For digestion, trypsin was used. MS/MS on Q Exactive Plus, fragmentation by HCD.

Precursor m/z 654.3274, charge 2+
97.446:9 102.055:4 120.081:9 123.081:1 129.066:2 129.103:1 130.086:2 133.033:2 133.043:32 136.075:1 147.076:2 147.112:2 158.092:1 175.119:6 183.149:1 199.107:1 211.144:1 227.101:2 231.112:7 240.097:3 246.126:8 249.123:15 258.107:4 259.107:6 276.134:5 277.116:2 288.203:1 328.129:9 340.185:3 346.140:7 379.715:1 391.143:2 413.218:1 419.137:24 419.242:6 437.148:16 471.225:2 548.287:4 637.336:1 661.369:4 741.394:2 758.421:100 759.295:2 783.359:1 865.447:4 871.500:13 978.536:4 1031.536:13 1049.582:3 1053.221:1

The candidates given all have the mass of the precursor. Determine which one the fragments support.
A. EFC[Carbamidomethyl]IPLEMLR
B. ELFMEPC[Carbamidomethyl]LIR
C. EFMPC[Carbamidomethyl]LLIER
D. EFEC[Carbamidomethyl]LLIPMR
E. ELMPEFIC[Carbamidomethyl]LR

A, that is, EFC[Carbamidomethyl]IPLEMLR. In terms of matched b and y ions, the counts are 11 for A, 2 for B, 3 for C, 3 for D and 3 for E.

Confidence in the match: 99%
Labelled peaks: 102.055 [a1+]; 120.081 [immonium F]; 133.043 [immonium C(cam)]; 158.092 [y1-NH3+]; 175.119 [y1+]; 183.149 [internal IP-CO]; 211.144 [internal IP]; 249.123 [a2+]; 259.107 [b2-H2O+]; 277.116 [b2+]; 288.203 [y2+]; 340.185 [internal PLE]; 379.715 [y6++]; 419.137 [b3-H2O+]; 419.242 [y3+]; 437.148 [b3+]; 471.225 [internal PLEM]; 548.287 [y4+]; 661.369 [y5+]; 741.394 [y6-NH3+]; 758.421 [y6+]; 871.500 [y7+]; 1031.536 [y8+]